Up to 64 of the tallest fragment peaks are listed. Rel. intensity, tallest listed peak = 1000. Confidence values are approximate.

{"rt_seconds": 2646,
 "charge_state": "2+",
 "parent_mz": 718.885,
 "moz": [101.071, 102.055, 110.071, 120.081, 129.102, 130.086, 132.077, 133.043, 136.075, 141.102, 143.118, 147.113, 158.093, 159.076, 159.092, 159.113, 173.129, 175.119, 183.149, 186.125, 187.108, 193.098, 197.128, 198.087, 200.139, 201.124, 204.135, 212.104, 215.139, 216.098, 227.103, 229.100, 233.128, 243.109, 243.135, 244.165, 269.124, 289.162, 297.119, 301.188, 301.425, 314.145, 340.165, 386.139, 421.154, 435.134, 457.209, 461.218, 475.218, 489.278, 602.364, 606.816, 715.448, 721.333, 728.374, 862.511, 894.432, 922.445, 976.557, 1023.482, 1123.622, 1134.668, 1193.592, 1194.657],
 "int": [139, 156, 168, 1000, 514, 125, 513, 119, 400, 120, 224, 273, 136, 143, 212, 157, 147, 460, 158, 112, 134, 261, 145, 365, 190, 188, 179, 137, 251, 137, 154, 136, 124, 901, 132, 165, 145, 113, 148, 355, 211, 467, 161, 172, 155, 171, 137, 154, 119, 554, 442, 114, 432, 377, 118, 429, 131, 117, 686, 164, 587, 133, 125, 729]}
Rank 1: [Carbamidomethyl]-GQAFNFLLSLNR - likely, 75%
Measured neutral mass: 1435.755 Da
Marked peaks: 120.081 immonium F, 243.109 b(2)+, 1194.657 y(10)+, 976.557 y(8)+, 1123.622 y(9)+, 489.278 y(4)+, 314.145 b(3)+, 175.119 y(1)+, 602.364 y(5)+, 715.448 y(6)+, 862.511 y(7)+, 201.124 internal LS, 461.218 b(4)+, 297.119 b(3)-NH3+, 173.129 internal LS-CO, 101.071 immonium Q, 158.093 y(1)-NH3+, 289.162 y(2)+

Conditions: Organism: Equus caballus. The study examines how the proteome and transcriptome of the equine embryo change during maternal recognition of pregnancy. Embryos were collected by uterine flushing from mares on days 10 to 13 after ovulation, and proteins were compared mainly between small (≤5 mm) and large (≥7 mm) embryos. The sample: material: embryo (conceptus). The enzyme used for digestion was trypsin. The measurements used Q Exactive HF as the mass spectrometer and HCD for fragmentation.